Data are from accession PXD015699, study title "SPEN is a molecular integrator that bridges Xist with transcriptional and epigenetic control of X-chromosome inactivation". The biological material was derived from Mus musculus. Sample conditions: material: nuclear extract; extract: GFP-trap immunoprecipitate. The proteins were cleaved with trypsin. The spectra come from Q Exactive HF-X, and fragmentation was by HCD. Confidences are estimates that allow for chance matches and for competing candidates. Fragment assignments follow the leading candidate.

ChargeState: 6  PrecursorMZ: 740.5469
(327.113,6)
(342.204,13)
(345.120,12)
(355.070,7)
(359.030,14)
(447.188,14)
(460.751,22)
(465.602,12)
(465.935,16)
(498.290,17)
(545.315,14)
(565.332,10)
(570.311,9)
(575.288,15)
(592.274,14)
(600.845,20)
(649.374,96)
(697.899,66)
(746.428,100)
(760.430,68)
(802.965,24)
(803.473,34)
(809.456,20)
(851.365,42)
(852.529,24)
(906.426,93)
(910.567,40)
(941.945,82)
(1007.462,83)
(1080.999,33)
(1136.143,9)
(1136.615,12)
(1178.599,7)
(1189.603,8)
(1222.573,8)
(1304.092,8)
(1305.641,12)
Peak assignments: 565.332 (y10++), 600.845 (y11++), 649.374 (y12++), 697.899 (y13++), 465.602 (y13+++), 746.428 (y14++), 802.965 (y15++), 906.426 (b15++), 941.945 (b16++), 1007.462 (b17++), 1080.999 (b18++), 1222.573 (b21++), 1304.092 (b22++), 447.188 (internal-PEGY), 465.935 (y13+++ isotope), 803.473 (y15++ isotope)
Top candidate: EIDERNRPLSDEELDAMFPEGYKVLPPPAGYVPIRTPAR
Reliability: 90%
Also possible: nothing close
Share of listed intensity explained: 65% | Backbone bonds with an ion: 12 of 38 | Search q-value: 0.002 | Protein: Splicing factor 3B subunit 1 (Sf3b1, Q99NB9) | Organism: Mus musculus | Neutral mass: 4437.238 Da